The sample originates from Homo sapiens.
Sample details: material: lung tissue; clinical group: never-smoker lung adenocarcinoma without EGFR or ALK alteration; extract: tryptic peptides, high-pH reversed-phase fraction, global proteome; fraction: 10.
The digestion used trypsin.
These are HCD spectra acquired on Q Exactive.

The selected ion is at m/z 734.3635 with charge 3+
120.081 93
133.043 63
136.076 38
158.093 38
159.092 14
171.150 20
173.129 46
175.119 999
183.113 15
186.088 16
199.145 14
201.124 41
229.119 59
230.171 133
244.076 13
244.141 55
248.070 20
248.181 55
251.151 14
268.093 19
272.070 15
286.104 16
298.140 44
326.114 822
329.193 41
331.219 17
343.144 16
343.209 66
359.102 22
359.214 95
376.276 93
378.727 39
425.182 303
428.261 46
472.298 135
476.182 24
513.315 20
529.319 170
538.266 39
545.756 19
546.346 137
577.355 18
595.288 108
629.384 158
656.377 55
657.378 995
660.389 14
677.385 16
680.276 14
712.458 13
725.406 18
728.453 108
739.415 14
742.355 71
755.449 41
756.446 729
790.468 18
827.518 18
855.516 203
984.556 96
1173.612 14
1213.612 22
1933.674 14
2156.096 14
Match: [TMT6plex]-ELGQVVEC[Carbamidomethyl]SLDFGLVC[Trioxidation]R (confidence 90%)
Precursor error: -0.9 ppm; Intensity explained: 85%; Bond coverage: 13 of 16; Protein: Mucin-5B (MUC5B, Q9HC84); Taxon: Homo sapiens
Marked peaks: 120.081 F immonium, 133.043 C(cam) immonium, 158.093 y1-NH3+, 171.150 internal VV-CO, 173.129 internal SL-CO, 175.119 y1+, 183.113 internal SL-H2O, 186.088 internal GQ, 199.145 internal VV, 201.124 internal SL, 229.119 internal VE, 230.171 whole tag, 248.070 internal C[Carbamidomethyl]S, 326.114 y2+, 331.219 a1+, 359.214 b1+, 425.182 y3+, 472.298 b2+, 476.182 internal VEC[Carbamidomethyl]S, 529.319 b3+, 538.266 y4+, 595.288 y5+, 629.384 a4+, 657.378 b4+, 728.453 a5+, 739.415 b5-NH3+, 742.355 y6+, 756.446 b5+, 827.518 a6+, 855.516 b6+, 984.556 b7+, 1213.612 b9-H2O+